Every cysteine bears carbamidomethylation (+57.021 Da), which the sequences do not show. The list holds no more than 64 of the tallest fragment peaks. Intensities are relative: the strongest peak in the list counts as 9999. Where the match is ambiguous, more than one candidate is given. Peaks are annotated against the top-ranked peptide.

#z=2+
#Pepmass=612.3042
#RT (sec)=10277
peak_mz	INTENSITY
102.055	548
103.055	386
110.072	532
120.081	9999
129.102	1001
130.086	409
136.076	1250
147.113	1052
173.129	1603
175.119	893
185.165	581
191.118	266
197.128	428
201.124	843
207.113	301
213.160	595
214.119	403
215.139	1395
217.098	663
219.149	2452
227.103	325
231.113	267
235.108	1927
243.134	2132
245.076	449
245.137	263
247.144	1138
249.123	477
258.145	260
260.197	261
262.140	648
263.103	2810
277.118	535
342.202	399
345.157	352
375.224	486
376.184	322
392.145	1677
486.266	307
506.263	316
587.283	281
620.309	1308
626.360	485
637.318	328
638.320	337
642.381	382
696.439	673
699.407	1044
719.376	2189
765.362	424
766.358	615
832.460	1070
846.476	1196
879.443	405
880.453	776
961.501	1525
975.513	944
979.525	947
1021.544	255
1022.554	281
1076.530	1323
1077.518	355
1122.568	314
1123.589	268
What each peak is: immonium E = 102.055 | immonium F = 120.081 | y1-H2O = 129.102 | y1-NH3 = 130.086 | y1 = 147.113 | internal IV-CO = 185.165 | internal IV = 213.160 | internal VN = 214.119 | internal EI-CO = 215.139 | a2 = 235.108 | internal EI = 243.134 | internal DE = 245.076 | y2 = 262.140 | b2 = 263.103 | internal EIV = 342.202 | internal VNM = 345.157 | y3 = 375.224 | b3 = 392.145 | y4 = 506.263 | y5 = 620.309 | y6 = 719.376 | y7 = 832.460 | y8 = 961.501 | y9 = 1076.530
Leading candidate: FDEIVNMLDK (prob. 0.99)
Calculated monoisotopic mass: 1222.5904 Da | Mass error: +2.8 ppm | Matched intensity: 59% | Bonds covered: 9 of 9 | Protein match: Ephrin type-A receptor 5 (EPHA5, P54756) | Location: 925-934 | Taxon: Homo sapiens

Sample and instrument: Species: Homo sapiens. The sample: material: cell line; strain: TOV112DR. Peptides were generated by digestion with trypsin. Fragmentation mode: HCD.